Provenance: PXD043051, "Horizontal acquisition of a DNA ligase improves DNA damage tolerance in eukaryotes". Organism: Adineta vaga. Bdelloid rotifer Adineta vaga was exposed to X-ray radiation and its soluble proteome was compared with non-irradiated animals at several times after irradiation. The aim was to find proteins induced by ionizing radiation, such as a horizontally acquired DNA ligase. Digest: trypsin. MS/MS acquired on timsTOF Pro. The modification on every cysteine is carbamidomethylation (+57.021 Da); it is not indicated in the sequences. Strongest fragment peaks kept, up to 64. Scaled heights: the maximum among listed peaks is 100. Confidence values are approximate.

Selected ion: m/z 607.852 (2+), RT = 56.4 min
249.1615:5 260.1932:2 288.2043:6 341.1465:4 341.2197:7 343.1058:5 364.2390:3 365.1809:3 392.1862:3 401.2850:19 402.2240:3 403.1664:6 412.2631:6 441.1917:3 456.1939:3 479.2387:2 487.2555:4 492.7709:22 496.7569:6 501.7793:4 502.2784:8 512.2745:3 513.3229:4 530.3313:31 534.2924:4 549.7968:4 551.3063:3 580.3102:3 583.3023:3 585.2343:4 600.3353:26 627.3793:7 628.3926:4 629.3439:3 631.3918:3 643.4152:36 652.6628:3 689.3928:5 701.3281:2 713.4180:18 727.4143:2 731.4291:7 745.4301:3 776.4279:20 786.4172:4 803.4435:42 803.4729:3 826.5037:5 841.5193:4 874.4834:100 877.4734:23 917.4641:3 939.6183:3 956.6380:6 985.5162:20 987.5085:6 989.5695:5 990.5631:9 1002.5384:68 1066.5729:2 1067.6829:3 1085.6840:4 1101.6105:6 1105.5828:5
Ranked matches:
1. IVQACLELLR (likely)
2. IVQACLEILR (long shot)
The sequence fits with Ile and with Leu.
Neutral mass: 1213.689 Da
Labelled peaks (top candidate): 288.2043: y2 | 401.2850: y3 | 530.3313: y4 | 643.4152: y5 | 803.4435: y6 | 402.2240: y6^2+ | 874.4834: y7 | 1002.5384: y8 | 501.7793: y8^2+ | 1101.6105: y9 | 551.3063: y9^2+ | 341.2197: b3 | 412.2631: b4 | 786.4172: y6-NH3 | 985.5162: y8-NH3 | 492.7709: y8-H2O^2+ | 403.1664: int. CLE